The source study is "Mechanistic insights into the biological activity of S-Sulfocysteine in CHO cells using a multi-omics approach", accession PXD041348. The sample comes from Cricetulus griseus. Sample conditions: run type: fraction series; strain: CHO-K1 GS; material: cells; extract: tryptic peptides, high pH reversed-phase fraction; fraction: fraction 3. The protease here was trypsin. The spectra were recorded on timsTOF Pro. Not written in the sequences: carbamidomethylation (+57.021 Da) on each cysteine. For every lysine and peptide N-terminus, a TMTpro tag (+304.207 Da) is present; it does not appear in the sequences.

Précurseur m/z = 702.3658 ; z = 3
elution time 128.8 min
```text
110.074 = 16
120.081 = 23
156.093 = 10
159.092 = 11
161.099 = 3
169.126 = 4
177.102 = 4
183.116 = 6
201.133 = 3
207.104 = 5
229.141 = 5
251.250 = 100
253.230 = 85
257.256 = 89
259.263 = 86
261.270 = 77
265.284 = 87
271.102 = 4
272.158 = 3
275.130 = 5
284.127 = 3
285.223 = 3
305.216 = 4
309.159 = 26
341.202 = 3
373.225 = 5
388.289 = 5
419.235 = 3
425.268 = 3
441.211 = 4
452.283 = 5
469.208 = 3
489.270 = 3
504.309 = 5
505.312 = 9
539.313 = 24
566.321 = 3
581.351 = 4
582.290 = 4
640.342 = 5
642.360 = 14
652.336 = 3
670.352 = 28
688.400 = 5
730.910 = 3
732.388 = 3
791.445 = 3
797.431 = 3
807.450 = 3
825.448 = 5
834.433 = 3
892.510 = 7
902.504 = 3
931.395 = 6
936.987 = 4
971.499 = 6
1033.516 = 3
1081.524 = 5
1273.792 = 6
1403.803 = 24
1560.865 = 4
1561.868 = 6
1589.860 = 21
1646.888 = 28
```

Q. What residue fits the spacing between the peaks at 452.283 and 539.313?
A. Gap: 87.030 | Match: serine (S) | Residue mass: 87.032

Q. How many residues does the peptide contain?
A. The peptide has 14 residues.

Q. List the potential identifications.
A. FSMPGFKGEGPEVD
Estimated confidence: secure

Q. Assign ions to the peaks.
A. b1 +F (452.28) | b2 +S (539.31) | b3 +M (670.35) | b6 +PGF (971.50) | b7 +K (1403.80) | b8(2+) +G (730.91) | b9 +E (1589.86) | b10 +G (1646.89) | b12(2+) +PE (936.99) | b3-18 (652.34) | a3 (642.36) | a9 (1561.87) | immonium F (120.08) | whole tag (305.22)

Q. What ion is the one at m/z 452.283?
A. m/z: 452.283 | Ion: b1 | Description: the first residue (F), charge 1+

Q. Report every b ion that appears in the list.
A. b1, b2, b3, b6, b7, b8, b9, b10 and b12.